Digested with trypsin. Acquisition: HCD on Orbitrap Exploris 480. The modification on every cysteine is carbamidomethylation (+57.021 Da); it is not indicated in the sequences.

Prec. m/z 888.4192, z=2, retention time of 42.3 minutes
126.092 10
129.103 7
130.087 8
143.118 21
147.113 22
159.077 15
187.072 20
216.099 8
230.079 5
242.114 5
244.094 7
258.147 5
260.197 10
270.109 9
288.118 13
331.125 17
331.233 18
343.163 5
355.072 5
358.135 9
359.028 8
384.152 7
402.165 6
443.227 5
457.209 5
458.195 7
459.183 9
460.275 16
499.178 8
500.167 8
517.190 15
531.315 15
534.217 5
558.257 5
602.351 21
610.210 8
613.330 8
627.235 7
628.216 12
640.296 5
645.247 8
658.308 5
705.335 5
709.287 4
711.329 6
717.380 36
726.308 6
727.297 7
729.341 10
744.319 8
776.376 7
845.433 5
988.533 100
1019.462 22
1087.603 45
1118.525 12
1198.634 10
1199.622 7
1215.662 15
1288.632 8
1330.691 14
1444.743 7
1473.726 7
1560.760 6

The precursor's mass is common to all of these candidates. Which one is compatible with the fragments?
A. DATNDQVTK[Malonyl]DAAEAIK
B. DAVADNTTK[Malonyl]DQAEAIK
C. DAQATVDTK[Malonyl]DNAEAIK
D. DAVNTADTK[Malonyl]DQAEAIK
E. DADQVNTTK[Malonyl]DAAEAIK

A
Matched b and y ions stand at 13 for A, 6 for B, 6 for C, 6 for D and 9 for E.

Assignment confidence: 99%
Annotated peaks: 717.380 -> y7, 147.113 -> y1, 602.351 -> y6, 187.072 -> b2, 331.233 -> y3, 331.125 -> internal TND, 460.275 -> y4, 517.190 -> b5, 159.077 -> a2, 531.315 -> y5, 288.118 -> b3, 628.216 -> b6-NH3, 260.197 -> y2, 358.135 -> internal NDQ, 459.183 -> internal TNDQ, 270.109 -> b3-H2O, 744.319 -> b7, 645.247 -> b6, 499.178 -> b5-H2O, 500.167 -> b5-NH3, 130.087 -> y1-NH3, 727.297 -> b7-NH3, 627.235 -> b6-H2O, 129.103 -> y1-H2O, 384.152 -> b4-H2O, 726.308 -> b7-H2O, 402.165 -> b4, 343.163 -> internal DQV, 457.209 -> internal NDQV